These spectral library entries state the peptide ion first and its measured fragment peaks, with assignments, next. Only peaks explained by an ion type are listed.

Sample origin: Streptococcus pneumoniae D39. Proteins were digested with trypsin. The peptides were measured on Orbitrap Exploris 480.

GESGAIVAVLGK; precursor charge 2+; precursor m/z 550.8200
129.102 448 y1-H2O
130.087 99 y1-NH3
143.118 124 internal VA-CO
145.062 224 internal SG
147.113 226 y1
159.076 859 a2
171.113 78 internal VA
186.124 91 y2-H2O
187.072 816 b2
187.107 108 y2-NH3
204.134 412 y2
216.099 305 internal SGA
270.182 115 internal VAV
274.103 115 b3
313.115 88 b4-H2O
317.218 475 y3
329.182 134 internal SGAI
383.266 110 internal IVAV
384.151 110 b5-H2O
402.164 76 b5
416.289 235 y4
487.325 492 y5
586.391 999 y6
699.474 661 y7
770.516 225 y8
827.537 332 y9
914.569 509 y10
Confidence in the match: 0.99